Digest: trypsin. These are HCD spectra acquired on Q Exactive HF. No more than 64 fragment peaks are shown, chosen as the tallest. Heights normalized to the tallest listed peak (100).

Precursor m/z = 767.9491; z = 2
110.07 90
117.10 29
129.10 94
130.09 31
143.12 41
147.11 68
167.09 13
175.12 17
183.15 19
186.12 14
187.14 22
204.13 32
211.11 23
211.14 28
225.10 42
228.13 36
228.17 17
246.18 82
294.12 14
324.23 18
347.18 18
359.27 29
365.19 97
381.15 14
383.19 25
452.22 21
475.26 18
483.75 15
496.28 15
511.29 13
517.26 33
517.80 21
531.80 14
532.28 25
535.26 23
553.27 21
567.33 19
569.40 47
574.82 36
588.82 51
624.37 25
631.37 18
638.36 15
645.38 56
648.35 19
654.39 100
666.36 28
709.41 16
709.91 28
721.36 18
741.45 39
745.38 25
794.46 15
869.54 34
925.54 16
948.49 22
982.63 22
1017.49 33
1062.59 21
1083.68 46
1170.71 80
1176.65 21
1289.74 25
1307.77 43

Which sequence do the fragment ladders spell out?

Given a precursor m/z of 767.9491 and a charge of 2+, the neutral mass equals 1533.884 Da.

Start at 19.018 (water plus a proton) and follow the y series from the C-terminus:
y1 147.11: +128.09 = K
y2 246.18: +99.07 = V
y3 359.27: +113.09 = L/I
y5 569.40: +210.13 = possibly L/I + P
y6 741.45: +172.05 = D(+57.02)
y7 869.54: +128.09 = K
y8 982.63: +113.09 = L/I
y9 1083.68: +101.05 = T
y10 1170.71: +87.03 = S
y11 1307.77: +137.06 = H
Intact peptide (MH+) less the final y ion: 227.12 = possibly A + R, or L/I + N, or Q + V

Take a proton (1.007) as the start and read the b series from the N-terminus:
b2 228.13: +227.12 = possibly A + R, or L/I + N, or Q + V
b3 365.19: +137.06 = H
b4 452.22: +87.03 = S
b5 553.27: +101.05 = T
b6 666.36: +113.09 = L/I
b7 794.46: +128.10 = K
b? 1176.65: +382.19 = a gap (residues unknown)
From the last b ion up to MH+ less water: 340.23 = a gap (residues unknown)

Sequence with mass gaps: <gap 227.12>HSTLKD(+57.02)<gap 210.13>LVK. Any L could be I.

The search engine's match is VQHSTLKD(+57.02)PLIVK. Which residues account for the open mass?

Gap 227.12 -> VQ (227.127)
Gap 210.13 -> PL (210.137)
Its calculated mass is 1533.888 Da, and the precursor gives 1533.884.

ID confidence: 0.90
Assignments: 147.11 [y1+] | 246.18 [y2+] | 359.27 [y3+] | 569.40 [y5+] | 741.45 [y6+] | 869.54 [y7+] | 982.63 [y8+] | 1083.68 [y9+] | 1170.71 [y10+] | 1307.77 [y11+] | 654.39 [y11++] | 228.13 [b2+] | 365.19 [b3+] | 452.22 [b4+] | 553.27 [b5+] | 666.36 [b6+] | 794.46 [b7+] | 483.75 [b8++] | 532.28 [b9++] | 1176.65 [b10+] | 588.82 [b10++] | 129.10 [y1-H2O+] | 130.09 [y1-NH3+] | 228.17 [y2-H2O+] | 709.41 [y12-H2O++] | 709.91 [y12-NH3++] | 211.11 [b2-NH3+] | 347.18 [b3-H2O+] | 535.26 [b5-H2O+] | 648.35 [b6-H2O+] | 948.49 [b8-H2O+] | 638.36 [a6+] | 183.15 [int PL-CO] | 211.14 [int PL] | 225.10 [int HS] | 324.23 [int PLI] | 383.19 [int D(+57.02)PL] | 496.28 [int D(+57.02)PLI] | 511.29 [int LKD(+57.02)P] | 110.07 [imm H]